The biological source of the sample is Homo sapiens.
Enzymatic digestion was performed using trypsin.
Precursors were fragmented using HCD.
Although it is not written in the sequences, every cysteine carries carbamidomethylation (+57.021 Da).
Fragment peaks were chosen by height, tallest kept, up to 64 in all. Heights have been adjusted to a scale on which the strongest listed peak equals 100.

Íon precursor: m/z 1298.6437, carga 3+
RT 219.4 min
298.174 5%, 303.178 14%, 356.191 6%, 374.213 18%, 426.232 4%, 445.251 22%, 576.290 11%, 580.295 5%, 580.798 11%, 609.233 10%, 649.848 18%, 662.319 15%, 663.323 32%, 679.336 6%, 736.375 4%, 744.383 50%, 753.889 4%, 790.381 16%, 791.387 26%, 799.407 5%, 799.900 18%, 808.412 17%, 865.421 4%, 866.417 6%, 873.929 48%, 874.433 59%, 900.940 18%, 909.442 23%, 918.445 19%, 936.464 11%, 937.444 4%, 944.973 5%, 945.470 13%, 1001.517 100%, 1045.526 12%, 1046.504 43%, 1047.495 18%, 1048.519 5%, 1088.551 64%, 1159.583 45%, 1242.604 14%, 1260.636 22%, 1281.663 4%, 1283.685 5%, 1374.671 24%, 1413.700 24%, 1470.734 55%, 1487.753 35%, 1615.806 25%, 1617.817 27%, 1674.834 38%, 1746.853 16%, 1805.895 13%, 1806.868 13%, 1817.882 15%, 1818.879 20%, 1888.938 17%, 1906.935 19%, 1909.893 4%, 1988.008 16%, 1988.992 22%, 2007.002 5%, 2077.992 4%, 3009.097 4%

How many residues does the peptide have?
Residues: 36.

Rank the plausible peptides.
(pyro)-QTIAHQQQQLTNLQMAAVTMGFGDPLSPLQSMAAQR
Estimated confidence: 99%

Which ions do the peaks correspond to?
1001.517 y9
1088.551 y10
874.433 b15++ isotope
1470.734 y14
744.383 b13++
873.929 b15++
1159.583 b10
1046.504 b9
1674.834 y16
1487.753 b13
663.323 y6
1617.817 y15
791.387 y7
1615.806 b14
1413.700 y13
1374.671 b12
909.442 b16++
445.251 y4
1260.636 b11
1818.879 b16 isotope
918.445 b8
1906.935 y18
900.940 b16-NH3++
799.900 b14-NH3++
374.213 y3
649.848 y12++
808.412 b14++
1888.938 b17
790.381 b7
1988.008 b18
1746.853 b15
1817.882 b16
662.319 b6
303.178 y2
1242.604 b11-H2O
1805.895 y17
576.290 y5
936.464 b17-NH3++
679.336 b12-NH3++
356.191 NLQ internal
580.295 b10++
944.973 b17++
799.407 b14-H2O++
298.174 a3
865.421 b15-NH3++
1281.663 y12-NH3
426.232 SPLQ internal

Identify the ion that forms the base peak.
That's y9 at m/z 1001.517, in other words the last 9 residues (PLQSMAAQR), charge 1+.

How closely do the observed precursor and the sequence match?
Theoretical m/z 1298.6414; mass error +1.8 ppm.

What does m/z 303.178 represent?
The ion observed at m/z 303.178 is y2. It represents the last 2 residues (QR), charge 1+.

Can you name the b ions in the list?
b6, b7, b8, b9, b10, b11, b12, b13, b14, b15, b16, b17 and b18.